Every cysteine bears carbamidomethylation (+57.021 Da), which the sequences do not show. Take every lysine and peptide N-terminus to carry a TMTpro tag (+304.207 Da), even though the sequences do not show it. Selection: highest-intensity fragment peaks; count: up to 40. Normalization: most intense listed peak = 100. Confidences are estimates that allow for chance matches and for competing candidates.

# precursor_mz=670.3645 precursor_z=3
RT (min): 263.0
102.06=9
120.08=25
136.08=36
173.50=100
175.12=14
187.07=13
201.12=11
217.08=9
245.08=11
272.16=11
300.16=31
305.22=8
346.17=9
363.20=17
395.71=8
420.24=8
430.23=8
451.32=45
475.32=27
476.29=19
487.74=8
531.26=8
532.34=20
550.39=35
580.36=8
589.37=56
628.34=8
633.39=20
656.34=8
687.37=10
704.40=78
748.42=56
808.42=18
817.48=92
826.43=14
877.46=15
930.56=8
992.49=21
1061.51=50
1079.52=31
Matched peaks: 102.06 immonium E; 175.12 y1; 201.12 internal-SI; 217.08 internal-TD; 245.08 internal-DE; 272.16 internal-LGT; 305.22 whole tag; 346.17 y3-NH3; 363.20 y3; 475.32 b2; 476.29 y4; 532.34 b3; 589.37 y5; 633.39 b4; 687.37 y6-NH3; 704.40 y6; 748.42 b5; 817.48 y7; 877.46 b6; 930.56 y8; 992.49 b7; 1061.51 b8-H2O; 1079.52 b8
Candidate sequences:
#1 GLGTDEDSILN[+0.9840]LLTSR - 99%
Chemical formula: C79[13C]7H146N20[15N]2O32
Error: +3.4 ppm
Intensity explained: 61%
Bonds covered: 13 of 15
Residues whose order the peaks leave open: G1-L2, T14-S15

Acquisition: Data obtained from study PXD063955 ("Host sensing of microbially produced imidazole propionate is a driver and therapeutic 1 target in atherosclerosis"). Organism of origin: Mus musculus. Proteins were subjected to digestion with trypsin. Instrument and fragmentation method: Orbitrap Fusion, HCD.